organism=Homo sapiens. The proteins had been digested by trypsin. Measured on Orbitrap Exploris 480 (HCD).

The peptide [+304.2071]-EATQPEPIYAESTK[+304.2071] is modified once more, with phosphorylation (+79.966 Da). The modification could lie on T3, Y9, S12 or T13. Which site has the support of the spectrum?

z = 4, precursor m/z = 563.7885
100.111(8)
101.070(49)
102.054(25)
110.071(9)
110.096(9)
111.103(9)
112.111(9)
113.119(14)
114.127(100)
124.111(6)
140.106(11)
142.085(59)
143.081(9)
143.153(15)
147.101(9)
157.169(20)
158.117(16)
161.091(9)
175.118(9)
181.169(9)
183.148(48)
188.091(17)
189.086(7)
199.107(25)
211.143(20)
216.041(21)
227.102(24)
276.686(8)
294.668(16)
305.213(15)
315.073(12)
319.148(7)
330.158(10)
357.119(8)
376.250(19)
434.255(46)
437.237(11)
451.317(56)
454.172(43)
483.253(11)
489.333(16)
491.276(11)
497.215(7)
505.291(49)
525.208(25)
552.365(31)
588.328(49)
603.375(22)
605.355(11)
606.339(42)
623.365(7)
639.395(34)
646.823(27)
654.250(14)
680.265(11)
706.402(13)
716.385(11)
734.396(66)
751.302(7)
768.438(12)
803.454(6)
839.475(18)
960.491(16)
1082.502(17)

It is on Y9, making the peptide [+304.2071]-EATQPEPIY[+79.9663]AESTK[+304.2071]. The assignment to Y9 agrees with y3 at 639.395, y4 at 768.438 and y5 at 839.475, while the assignment to S12 does not. Looking at y2 at 552.365, y3 at 639.395 and y5 at 839.475, the match is with Y9, not with T13. Compatible with b3 at 606.339, y8 2+ at 646.823 and b4 at 734.396: Y9. Not compatible: T3.

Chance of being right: 0.99
Fragment ions: 451.32 -> y1 | 552.37 -> y2 | 276.69 -> y2 2+ | 639.40 -> y3 | 768.44 -> y4 | 839.48 -> y5 | 1082.50 -> y6 | 646.82 -> y8 2+ | 434.26 -> b1 | 505.29 -> b2 | 606.34 -> b3 | 734.40 -> b4 | 960.49 -> b6 | 588.33 -> b3-H2O | 716.39 -> b4-H2O | 706.40 -> a4 | 437.24 -> internal PEPI | 454.17 -> internal PIY[+79.9663] | 525.21 -> internal PIY[+79.9663]A | 654.25 -> internal PIY[+79.9663]AE | 680.27 -> internal PEPIY[+79.9663] | 751.30 -> internal PEPIY[+79.9663]A | 101.07 -> imm(Q) | 102.05 -> imm(E) | 216.04 -> imm(Y(ph)) | 305.21 -> whole tag